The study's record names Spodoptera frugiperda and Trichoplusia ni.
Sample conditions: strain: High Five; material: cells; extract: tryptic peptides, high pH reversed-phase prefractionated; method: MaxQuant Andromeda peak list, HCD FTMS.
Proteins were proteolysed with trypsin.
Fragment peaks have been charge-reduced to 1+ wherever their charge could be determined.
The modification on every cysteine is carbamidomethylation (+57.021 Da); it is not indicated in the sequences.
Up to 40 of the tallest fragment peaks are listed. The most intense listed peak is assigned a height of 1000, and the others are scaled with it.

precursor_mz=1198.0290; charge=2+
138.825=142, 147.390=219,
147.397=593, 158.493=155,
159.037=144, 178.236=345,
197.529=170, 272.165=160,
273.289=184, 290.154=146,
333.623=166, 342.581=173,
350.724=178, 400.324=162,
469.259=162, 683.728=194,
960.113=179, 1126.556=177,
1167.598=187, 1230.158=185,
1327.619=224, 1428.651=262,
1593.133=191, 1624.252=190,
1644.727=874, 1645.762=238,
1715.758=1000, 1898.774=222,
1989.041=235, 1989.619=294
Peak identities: 469.26 is y3, 1167.60 is y9, 1327.62 is y10, 1428.65 is y11, 1644.73 is y13, 1715.76 is y14
Putative IDs:
- STTENFASETCAQEIEQFFR (0.90)
Monoisotopic mass: 2394.0434 Da
Error: +0.0 ppm
From protein: Aminopeptidase (LOC113501529, A0A7E5WDK4)
Location: 890-909
Neutral mass: 2394.043 Da
Order not fixed by the main ion series: S1-F6, S8-E9, A12-Q17, F18-R20